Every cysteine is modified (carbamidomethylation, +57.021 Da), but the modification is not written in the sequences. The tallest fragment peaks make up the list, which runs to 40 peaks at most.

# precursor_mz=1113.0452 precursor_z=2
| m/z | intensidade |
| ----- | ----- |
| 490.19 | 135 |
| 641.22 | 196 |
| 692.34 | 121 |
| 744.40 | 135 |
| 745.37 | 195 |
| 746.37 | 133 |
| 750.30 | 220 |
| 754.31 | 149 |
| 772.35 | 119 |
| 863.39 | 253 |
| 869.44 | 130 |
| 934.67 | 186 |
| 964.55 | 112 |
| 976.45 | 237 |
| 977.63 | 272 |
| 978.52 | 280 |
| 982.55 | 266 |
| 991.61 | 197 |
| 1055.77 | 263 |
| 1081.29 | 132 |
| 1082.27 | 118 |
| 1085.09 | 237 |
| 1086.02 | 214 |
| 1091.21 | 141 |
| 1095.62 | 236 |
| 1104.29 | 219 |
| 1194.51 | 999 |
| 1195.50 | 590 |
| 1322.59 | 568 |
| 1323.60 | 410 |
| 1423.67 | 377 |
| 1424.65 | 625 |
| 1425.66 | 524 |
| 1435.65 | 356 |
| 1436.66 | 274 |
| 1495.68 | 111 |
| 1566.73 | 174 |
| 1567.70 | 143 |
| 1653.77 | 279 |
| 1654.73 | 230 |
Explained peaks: y4+ (490.19), y6+ +ME (750.30), y7+ +L (863.39), y8+ +L (976.45), y10+ +SM (1194.51), y11+ +K (1322.59), y12+ +L (1435.65), y13+ +M (1566.73), y14+ +S (1653.77), y16++ +TL (934.67), y18++ +EI (1055.77), b6-H2O+ (641.22), b7-H2O+ (772.35), parent-H2O++ (1104.29), y10+ M+1 (1195.50), y11+ M+1 (1323.60), y12+ M+1 (1436.66), y13+ M+1 (1567.70), y14+ M+1 (1654.73)
Peptide matches:
* DEITLSMLKSMLLMEAEDR [0.99]
Molecular formula: C93H161N23O33S3
Calculated monoisotopic mass: 2224.0789 Da
Error: -1.4 ppm
Cleavages seen: 11 of 18
Measured neutral mass: 2224.076 Da

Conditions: The spectra come from Orbitrap Fusion ETD, and fragmentation was by CID. Fragment masses are of low resolution, good to about 0.5 m/z. Source: synthetic peptides.